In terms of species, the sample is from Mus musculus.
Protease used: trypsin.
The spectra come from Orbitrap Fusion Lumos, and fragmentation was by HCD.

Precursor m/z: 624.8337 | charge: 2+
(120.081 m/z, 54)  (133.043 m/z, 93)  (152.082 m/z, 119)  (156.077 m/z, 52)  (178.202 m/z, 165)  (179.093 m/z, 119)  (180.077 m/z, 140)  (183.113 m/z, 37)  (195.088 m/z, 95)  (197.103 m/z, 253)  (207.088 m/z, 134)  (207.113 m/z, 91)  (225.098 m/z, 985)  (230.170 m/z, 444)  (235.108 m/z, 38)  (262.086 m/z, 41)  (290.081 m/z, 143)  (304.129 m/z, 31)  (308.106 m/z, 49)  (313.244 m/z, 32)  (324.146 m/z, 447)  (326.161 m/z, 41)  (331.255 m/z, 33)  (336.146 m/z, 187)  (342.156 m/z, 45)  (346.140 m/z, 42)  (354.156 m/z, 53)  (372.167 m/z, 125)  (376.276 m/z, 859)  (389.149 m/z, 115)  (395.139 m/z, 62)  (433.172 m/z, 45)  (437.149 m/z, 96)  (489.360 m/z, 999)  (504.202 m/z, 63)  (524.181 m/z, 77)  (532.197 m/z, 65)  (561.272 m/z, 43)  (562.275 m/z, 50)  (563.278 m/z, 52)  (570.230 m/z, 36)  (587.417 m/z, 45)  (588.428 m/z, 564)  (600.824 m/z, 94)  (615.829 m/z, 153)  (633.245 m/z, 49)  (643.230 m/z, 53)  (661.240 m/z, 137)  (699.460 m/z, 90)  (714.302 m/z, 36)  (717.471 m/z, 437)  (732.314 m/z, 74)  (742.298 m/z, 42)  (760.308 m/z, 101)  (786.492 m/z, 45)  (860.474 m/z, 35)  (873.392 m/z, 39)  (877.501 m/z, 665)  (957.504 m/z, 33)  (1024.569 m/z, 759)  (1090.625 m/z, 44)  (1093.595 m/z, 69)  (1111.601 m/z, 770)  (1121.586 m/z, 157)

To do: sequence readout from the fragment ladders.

Precursor m/z 624.8337, charge 2+, neutral mass 1247.653 Da.

The y series is read from the C-terminus and starts from water plus a proton (19.018):
y1 376.276: +357.258 = K(+229.16)
y2 489.360: +113.084 = L/I
y3 588.428: +99.068 = V
y4 717.471: +129.043 = E
y5 877.501: +160.030 = C(+57.02)
y6 1024.569: +147.068 = F
y7 1111.601: +87.032 = S
How far from the last y ion to MH+? 137.06 = H

Series: b; read from: N-terminus; start: a proton (1.007):
b2 225.098: +224.091 = a gap that fits H + S (order open)
b3 372.167: +147.069 = F
b4 532.197: +160.030 = C(+57.02)
b5 661.240: +129.043 = E
b6 760.308: +99.068 = V
b7 873.392: +113.084 = L/I
MH+ less water exceeds the last b ion by 357.26, corresponding to K(+229.16)

Peptide match HSFC[Carbamidomethyl]EVLK[TMT6plex]; calc. mass 1247.654 Da. Caveat: nothing in these steps tells L from I.

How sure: almost certain, 99%
Explained peaks:
y1: 376.276
y2: 489.360
y3: 588.428
y4: 717.471
y5: 877.501
y6: 1024.569
y7: 1111.601
b2: 225.098
b3: 372.167
b4: 532.197
b5: 661.240
b6: 760.308
b7: 873.392
y4-H2O: 699.460
y5-NH3: 860.474
y7-H2O: 1093.595
b2-H2O: 207.088
b3-H2O: 354.156
b5-H2O: 643.230
b6-H2O: 742.298
a2: 197.103
a4: 504.202
a5: 633.245
a6: 732.314
parent-H2O 2+: 615.829
SF-CO internal: 207.113
SF internal: 235.108
C[Carbamidomethyl]E-CO internal: 262.086
C[Carbamidomethyl]E internal: 290.081
FC[Carbamidomethyl] internal: 308.106
C[Carbamidomethyl]EV internal: 389.149
SFC[Carbamidomethyl] internal: 395.139
FC[Carbamidomethyl]E internal: 437.149
SFC[Carbamidomethyl]E internal: 524.181
immonium F: 120.081
immonium C(cam): 133.043
whole tag: 230.170